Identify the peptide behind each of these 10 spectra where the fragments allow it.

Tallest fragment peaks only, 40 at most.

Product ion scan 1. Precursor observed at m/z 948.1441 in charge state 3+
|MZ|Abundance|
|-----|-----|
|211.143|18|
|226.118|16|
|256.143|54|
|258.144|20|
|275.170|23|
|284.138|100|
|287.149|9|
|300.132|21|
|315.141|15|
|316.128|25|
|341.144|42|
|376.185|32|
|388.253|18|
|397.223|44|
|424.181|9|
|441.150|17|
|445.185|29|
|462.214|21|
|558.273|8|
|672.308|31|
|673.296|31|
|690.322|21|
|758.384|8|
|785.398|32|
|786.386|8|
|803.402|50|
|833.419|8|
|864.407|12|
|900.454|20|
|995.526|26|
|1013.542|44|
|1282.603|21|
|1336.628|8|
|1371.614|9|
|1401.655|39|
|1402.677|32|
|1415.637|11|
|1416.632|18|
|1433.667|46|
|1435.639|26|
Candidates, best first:
- QWFLDLPLPWLPGADTQGSNW[+31.9898]IQK	less likely
Neutral mass: 2841.410 Da
Peak identities: 211.143: internal LP | 226.118: internal PGA | 256.143: internal PW-28 | 258.144: y2-17 | 275.170: y2 | 284.138: internal PW | 287.149: a2 | 315.141: b2 | 341.144: internal PGAD | 376.185: internal FLD | 388.253: y3 | 397.223: internal LPW | 445.185: b3-17 | 462.214: b3 | 558.273: b4-17 | 672.308: b5-18 | 673.296: b5-17 | 690.322: b5 | 785.398: b6-18 | 786.386: b6-17 | 803.402: b6 | 864.407: y7 | 900.454: b7 | 995.526: b8-18 | 1013.542: b8 | 1336.628: y12 | 1415.637: y13-18 | 1416.632: y13-17 | 1433.667: y13

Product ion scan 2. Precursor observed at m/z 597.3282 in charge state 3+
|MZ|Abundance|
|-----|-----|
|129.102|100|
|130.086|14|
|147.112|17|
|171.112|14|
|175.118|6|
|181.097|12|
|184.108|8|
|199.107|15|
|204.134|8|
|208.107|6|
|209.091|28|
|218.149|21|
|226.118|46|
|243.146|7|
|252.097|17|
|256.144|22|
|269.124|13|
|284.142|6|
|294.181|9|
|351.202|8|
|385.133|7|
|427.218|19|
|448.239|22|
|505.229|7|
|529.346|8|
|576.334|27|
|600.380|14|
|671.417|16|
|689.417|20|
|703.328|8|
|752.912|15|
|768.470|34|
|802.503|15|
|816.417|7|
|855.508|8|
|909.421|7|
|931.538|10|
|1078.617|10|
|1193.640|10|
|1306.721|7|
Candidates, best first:
- [+43.0058]-NKPTLDFELIKTEAK	highly likely
Precursor mass error: +0.3 ppm
Explained intensity: 52%
Bonds covered: 11 of 14
Neutral mass: 1788.963 Da
Peak identities: 129.102: y1-18 | 130.086: y1-17 | 147.112: y1 | 218.149: y2 | 269.124: b2-17 | 427.218: internal PTLD | 448.239: y4 | 505.229: internal LDFE | 576.334: y5 | 689.417: y6 | 703.328: internal PTLDFE | 752.912: y13^2 | 802.503: y7 | 931.538: y8 | 1078.617: y9 | 1193.640: y10 | 1306.721: y11

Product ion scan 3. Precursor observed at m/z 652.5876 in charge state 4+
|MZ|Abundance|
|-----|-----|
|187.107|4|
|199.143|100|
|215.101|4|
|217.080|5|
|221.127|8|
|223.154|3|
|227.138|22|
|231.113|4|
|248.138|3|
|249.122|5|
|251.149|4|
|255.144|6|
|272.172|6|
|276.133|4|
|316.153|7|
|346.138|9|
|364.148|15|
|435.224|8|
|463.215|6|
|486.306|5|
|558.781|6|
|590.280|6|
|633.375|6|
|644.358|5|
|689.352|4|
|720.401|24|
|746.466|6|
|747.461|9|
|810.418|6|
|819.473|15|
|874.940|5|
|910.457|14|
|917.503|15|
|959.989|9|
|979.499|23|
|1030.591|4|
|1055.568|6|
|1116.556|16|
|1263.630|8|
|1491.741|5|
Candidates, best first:
- [+26.0157]-SLFTDVVAEKDLFHC[+57.0215]VSFTLPR	more likely than not
Neutral mass: 2606.321 Da
Peak identities: 187.107: internal VS | 199.143: a2 | 215.101: internal DV | 217.080: internal TD | 221.127: internal FT-28 | 227.138: b2 | 231.113: internal FT-18 | 249.122: internal FT | 255.144: y2-17 | 272.172: y2 | 346.138: internal FTD-18 | 364.148: internal FTD | 435.224: internal VSFT | 463.215: internal FTDV | 486.306: y4 | 558.781: y9^2 | 590.280: b5 | 633.375: y5 | 689.352: b6 | 720.401: y6 | 810.418: y13^2 | 819.473: y7 | 874.940: y14^2 | 910.457: y15^2 | 959.989: y16^2 | 979.499: y8 | 1116.556: y9 | 1263.630: y10 | 1491.741: y12

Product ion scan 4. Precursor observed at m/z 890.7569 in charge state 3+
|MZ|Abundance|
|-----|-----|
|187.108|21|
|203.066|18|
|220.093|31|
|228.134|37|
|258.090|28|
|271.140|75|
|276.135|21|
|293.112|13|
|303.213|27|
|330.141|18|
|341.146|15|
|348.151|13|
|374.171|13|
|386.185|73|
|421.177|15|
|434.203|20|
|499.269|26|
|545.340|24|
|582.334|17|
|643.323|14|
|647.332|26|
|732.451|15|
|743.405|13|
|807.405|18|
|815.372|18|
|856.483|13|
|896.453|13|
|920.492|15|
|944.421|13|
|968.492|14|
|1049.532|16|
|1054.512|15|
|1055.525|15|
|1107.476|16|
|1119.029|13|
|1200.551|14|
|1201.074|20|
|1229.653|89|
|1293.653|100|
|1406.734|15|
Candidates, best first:
- [+43.0058]-VQYEGDGSPC[+57.0215]KIPFEIM[+15.9949]DLEKR	highly likely
Precursor mass error: +0.9 ppm
Explained intensity: 68%
Bonds covered: 12 of 21
Neutral mass: 2669.249 Da
Peak identities: 258.090: internal PC[+57.0215] | 271.140: b2 | 293.112: internal YE | 303.213: y2 | 374.171: internal PFE | 386.185: internal PC[+57.0215]K | 434.203: b3 | 499.269: internal PC[+57.0215]KI | 545.340: y4 | 647.332: y10^2 | 743.405: y6-64 | 807.405: y6 | 856.483: y7-64 | 896.453: y14^2 | 920.492: y7 | 968.492: y16^2 | 1049.532: y8 | 1054.512: y18^2 | 1119.029: y19^2 | 1200.551: y20^2 | 1229.653: y10-64 | 1293.653: y10 | 1406.734: y11

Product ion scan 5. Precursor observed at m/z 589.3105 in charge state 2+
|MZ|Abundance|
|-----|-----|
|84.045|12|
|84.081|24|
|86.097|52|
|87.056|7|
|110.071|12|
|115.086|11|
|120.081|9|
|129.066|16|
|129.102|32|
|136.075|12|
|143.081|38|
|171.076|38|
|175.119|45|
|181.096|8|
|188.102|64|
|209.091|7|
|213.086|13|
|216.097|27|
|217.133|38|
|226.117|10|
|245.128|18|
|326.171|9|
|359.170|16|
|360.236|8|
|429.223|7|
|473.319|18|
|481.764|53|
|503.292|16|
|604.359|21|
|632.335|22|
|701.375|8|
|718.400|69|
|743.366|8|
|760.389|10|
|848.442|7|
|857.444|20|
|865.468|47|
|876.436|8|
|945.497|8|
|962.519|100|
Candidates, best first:
- NTPFNMLK[+57.0215]R	more likely than not
Neutral mass: 1176.606 Da
Peak identities: 86.097: immonium L/I | 87.056: a1 | 120.081: immonium F | 175.119: y1 | 188.102: a2 | 216.097: b2 | 217.133: internal PF-28 | 245.128: internal PF | 359.170: internal PFN | 360.236: y2 | 473.319: y3 | 481.764: y7^2 | 604.359: y4 | 701.375: y5-17 | 718.400: y5 | 848.442: y6-17 | 865.468: y6 | 945.497: y7-17 | 962.519: y7

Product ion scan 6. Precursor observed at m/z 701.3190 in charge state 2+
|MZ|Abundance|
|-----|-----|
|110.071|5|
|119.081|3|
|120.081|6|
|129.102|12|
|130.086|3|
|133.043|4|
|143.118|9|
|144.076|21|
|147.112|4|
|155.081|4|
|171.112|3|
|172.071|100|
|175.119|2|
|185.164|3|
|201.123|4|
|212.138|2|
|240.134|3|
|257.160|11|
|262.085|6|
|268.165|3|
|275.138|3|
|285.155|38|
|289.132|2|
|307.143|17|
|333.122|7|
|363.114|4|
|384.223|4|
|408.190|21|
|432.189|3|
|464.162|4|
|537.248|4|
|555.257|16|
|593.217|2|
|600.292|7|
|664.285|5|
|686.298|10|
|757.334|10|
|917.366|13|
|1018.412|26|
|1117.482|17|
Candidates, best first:
- [+57.0215]-GGIVTC[+57.0215]AMFTC[+57.0215]K	more likely than not
Neutral mass: 1400.623 Da
Peak identities: 120.081: immonium F | 129.102: y1-18 | 130.086: y1-17 | 133.043: immonium C(cam) | 143.118: internal GI-28 | 144.076: a2 | 147.112: y1 | 171.112: internal GI | 172.071: b2 | 201.123: internal VT | 257.160: a3 | 262.085: internal TC[+57.0215] | 285.155: b3 | 289.132: y2-18 | 307.143: y2 | 333.122: internal TC[+57.0215]A | 363.114: internal C[+57.0215]AM | 384.223: b4 | 408.190: y3 | 432.189: internal VTC[+57.0215]A | 464.162: internal TC[+57.0215]AM | 537.248: y4-18 | 555.257: y4 | 686.298: y5 | 757.334: y6 | 917.366: y7 | 1018.412: y8 | 1117.482: y9

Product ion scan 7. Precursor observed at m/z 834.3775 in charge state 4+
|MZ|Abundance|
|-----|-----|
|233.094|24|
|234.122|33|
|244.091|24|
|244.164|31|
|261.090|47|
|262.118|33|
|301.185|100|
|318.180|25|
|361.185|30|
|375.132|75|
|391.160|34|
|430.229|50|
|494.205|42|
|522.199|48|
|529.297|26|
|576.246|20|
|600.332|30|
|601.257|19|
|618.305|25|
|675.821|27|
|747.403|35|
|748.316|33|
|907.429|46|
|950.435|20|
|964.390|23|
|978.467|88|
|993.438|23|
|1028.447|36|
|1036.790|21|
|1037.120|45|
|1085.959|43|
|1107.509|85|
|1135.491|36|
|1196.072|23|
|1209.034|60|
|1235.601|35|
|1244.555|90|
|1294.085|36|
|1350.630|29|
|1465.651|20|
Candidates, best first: unassigned
Neutral mass: 3333.481 Da

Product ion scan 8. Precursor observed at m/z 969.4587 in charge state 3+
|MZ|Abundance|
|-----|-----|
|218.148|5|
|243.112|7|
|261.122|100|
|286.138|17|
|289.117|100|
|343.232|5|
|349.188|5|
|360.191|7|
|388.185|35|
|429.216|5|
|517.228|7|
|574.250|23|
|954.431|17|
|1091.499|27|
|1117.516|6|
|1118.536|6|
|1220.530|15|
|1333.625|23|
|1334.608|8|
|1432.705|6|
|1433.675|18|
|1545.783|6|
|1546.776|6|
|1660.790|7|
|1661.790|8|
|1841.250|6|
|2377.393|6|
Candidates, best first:
- [+26.0157]-DFVEGVSGGSWVDIVLEHGSC[+57.0215]VTTMAK	highly likely
Precursor mass error: -2.9 ppm
Explained intensity: 87%
Bonds covered: 14 of 26
Neutral mass: 2905.354 Da
Peak identities: 218.148: y2 | 261.122: a2 | 286.138: internal VEG | 289.117: b2 | 349.188: y3 | 360.191: a3 | 388.185: b3 | 517.228: b4 | 574.250: b5 | 954.431: y9 | 1091.499: y10 | 1117.516: y21^2 | 1220.530: y11 | 1333.625: y12 | 1432.705: y13 | 1545.783: y14 | 1546.776: y14 13C | 1660.790: y15 | 1661.790: y15 13C

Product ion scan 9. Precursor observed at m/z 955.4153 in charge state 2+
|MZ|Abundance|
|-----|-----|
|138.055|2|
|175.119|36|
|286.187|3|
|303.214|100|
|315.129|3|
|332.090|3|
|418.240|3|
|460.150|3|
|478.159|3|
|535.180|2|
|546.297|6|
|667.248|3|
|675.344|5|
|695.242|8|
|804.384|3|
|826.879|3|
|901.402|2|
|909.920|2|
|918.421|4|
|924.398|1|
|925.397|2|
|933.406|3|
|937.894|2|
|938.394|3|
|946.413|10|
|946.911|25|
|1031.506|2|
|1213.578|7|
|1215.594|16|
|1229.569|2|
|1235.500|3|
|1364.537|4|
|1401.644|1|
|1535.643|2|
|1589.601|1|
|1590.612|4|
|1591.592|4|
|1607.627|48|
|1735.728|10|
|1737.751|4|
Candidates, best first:
- C[+57.0215]PTQGEPSLNEEQDKR + a sodium ion in place of a proton (+21.982 Da) (site open)	highly likely
Neutral mass: 1908.816 Da
Peak identities: 175.119: y1 | 286.187: y2-17 | 303.214: y2 | 418.240: y3 | 546.297: y4 | 667.248: a6 | 675.344: y5 | 695.242: b6 | 804.384: y6 | 826.879: y14^2 | 901.402: y7-17 | 918.421: y7 | 946.413: p-18^2 | 946.911: p-17^2 | 1031.506: y8 | 1215.594: y10 | 1235.500: b11 | 1364.537: b12 | 1589.601: b14-18 | 1590.612: b14-17 | 1607.627: b14 | 1735.728: b15

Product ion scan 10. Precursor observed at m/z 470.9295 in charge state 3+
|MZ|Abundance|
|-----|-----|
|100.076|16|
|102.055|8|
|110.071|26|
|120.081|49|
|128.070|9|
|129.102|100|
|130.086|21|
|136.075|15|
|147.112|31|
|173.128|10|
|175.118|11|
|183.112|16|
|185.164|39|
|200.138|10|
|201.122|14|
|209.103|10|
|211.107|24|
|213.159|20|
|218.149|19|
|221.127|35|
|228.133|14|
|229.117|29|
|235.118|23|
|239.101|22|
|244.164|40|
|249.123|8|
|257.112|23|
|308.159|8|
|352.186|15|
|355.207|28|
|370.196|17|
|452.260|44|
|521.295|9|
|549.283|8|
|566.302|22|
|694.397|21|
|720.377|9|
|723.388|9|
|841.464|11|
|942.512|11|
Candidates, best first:
- [+26.0157]-ETLVTFKNPHAK	highly likely
Precursor mass error: -0.0 ppm
Explained intensity: 79%
Bonds covered: 10 of 11
Neutral mass: 1409.767 Da
Peak identities: 102.055: immonium E | 110.071: immonium H | 120.081: immonium F | 128.070: a1 | 129.102: y1-18 | 130.086: y1-17 | 147.112: y1 | 185.164: internal LV-28 | 200.138: y2-18 | 201.122: y2-17 | 209.103: internal HA | 213.159: internal LV | 218.149: y2 | 221.127: internal TF-28 | 229.117: a2 | 235.118: internal PH | 239.101: b2-18 | 249.123: internal TF | 257.112: b2 | 352.186: b3-18 | 355.207: y3 | 370.196: b3 | 452.260: y4 | 521.295: y9^2 | 566.302: y5 | 694.397: y6 | 841.464: y7 | 942.512: y8

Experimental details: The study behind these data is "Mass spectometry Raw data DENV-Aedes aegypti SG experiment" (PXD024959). Species in the dataset: Aedes aegypti and Dengue virus. Digestion protease: trypsin.